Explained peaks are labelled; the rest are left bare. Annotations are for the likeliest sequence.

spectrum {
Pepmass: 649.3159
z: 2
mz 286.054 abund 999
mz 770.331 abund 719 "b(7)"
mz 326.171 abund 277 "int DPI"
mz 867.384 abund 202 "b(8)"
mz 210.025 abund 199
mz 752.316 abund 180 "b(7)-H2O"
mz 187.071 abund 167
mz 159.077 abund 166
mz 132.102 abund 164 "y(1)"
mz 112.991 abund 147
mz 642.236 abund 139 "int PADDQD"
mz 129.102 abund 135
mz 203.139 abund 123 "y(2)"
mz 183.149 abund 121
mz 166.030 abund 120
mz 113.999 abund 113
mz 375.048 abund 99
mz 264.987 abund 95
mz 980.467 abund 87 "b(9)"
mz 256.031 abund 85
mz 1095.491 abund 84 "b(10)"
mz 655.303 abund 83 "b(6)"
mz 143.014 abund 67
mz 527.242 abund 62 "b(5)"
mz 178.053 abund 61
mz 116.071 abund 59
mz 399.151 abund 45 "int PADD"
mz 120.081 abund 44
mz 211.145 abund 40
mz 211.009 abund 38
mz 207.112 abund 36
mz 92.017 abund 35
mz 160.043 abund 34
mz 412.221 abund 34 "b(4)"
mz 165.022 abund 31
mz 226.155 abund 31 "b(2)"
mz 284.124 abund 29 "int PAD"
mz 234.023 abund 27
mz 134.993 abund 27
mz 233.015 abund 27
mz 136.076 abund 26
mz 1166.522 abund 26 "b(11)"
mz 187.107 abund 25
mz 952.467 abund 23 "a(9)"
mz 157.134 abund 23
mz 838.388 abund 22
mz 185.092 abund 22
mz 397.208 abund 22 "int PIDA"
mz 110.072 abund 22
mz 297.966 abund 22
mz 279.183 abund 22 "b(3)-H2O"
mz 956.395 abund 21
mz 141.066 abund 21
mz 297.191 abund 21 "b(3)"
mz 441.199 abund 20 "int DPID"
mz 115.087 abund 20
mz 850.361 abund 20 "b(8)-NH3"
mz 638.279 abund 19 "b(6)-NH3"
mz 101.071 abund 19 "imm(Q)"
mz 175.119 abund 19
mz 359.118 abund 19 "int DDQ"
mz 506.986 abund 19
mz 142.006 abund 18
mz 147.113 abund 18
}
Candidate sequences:
1. KPADDQDPIDAL (99%)
Modified residues: none
Formula: C55H88N14O22
Intensity explained: 43%
Backbone bonds with an ion: 10 of 11
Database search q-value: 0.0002
Protein's organism: Homo sapiens
Peptide ends: one end was not made by the enzyme
Order not fixed by the main ion series: K1-P2

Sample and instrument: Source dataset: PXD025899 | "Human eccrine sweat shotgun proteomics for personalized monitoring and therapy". Source species: Homo sapiens. Sample details: material: eccrine sweat; clinical group: healthy. Enzyme used for proteolysis: trypsin. The spectra were recorded on Q Exactive Plus. Peaks come from MaxQuant's processed lists, in which most multiply charged fragments are given as 1+.